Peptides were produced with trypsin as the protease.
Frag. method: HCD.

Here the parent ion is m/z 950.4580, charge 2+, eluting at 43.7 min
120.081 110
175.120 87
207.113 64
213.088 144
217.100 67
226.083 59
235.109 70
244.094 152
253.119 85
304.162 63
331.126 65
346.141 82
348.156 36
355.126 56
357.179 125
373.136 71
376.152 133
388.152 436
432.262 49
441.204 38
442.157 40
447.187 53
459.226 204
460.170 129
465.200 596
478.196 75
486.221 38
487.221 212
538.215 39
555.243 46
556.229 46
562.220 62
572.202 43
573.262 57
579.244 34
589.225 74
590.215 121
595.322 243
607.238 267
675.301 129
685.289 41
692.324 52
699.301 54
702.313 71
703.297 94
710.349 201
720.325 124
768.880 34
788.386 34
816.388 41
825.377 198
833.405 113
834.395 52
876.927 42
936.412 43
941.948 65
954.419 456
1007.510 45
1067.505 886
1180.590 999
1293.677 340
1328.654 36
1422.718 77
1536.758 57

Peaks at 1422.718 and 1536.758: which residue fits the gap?
The interval measures 114.040 and matches asparagine (N), residue mass 114.043.

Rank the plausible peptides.
FSENEIIIEDDYKER [99%]

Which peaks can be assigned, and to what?
mz,ion
120.081,immonium F
175.120,y1
207.113,a2
217.100,b2-H2O
226.083,int EN-H2O
235.109,b2
244.094,int EN
304.162,y2
331.126,int SEN
346.141,b3-H2O
355.126,int ENE-H2O
357.179,int NEI
373.136,int ENE
432.262,y3
460.170,int SENE
478.196,b4
486.221,int ENEI
579.244,a5
589.225,b5-H2O
590.215,b5-NH3
595.322,y4
607.238,b5
692.324,a6
702.313,b6-H2O
703.297,b6-NH3
710.349,y5
720.325,b6
768.880,y12++
816.388,b7-NH3
825.377,y6
833.405,b7
876.927,y14++
936.412,y7-H2O
941.948,precursor-NH3++
954.419,y7
1067.505,y8
1180.590,y9
1293.677,y10
1422.718,y11
1536.758,y12